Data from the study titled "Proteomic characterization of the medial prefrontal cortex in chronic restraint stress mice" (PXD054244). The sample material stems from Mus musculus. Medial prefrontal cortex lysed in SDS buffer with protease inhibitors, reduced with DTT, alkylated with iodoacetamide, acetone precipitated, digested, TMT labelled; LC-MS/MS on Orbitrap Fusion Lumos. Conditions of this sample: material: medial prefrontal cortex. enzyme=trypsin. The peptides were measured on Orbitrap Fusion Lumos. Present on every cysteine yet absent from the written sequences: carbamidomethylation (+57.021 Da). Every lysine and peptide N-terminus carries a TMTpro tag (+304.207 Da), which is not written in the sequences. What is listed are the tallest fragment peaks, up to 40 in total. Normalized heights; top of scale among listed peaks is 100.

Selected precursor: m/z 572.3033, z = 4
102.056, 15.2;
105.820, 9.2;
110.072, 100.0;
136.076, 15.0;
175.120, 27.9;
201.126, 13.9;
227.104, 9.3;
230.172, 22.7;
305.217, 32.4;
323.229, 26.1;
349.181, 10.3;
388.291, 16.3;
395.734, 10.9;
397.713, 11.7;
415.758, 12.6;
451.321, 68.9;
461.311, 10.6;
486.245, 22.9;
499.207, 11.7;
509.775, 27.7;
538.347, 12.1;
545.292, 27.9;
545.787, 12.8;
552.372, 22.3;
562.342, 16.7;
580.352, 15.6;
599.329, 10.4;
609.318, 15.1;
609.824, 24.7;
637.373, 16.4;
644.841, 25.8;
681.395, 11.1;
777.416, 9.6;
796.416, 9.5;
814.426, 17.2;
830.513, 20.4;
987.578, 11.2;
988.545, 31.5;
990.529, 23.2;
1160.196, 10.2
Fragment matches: {"Imm-E": 102.056, "Imm-H": 110.072, "y1": 175.120, "whole tag": 305.217, "y3": 349.181, "y4": 486.245, "b6++": 509.775, "b7++": 545.292, "b2-H2O": 562.342, "b2": 580.352, "y5": 599.329, "b8++": 609.318, "b9++": 644.841, "b3": 681.395, "y7-H2O": 796.416, "y7": 814.426}
Best match: FQTHAEAQAAINTLHSSR
Confidence: secure, 99%
PTMs: only the fixed ones; Chemical formula: C92[13C]7H157N29[15N]2O31; Calculated mass: 2285.1837 Da; Mass error: +0.2 ppm; Protein: CUGBP Elav-like family member 3 (Celf3, Q8CIN6); Measured neutral mass: 2285.184 Da; Residues the ladder does not order: F1-Q2, H4-E6, A10-I11, N12-T13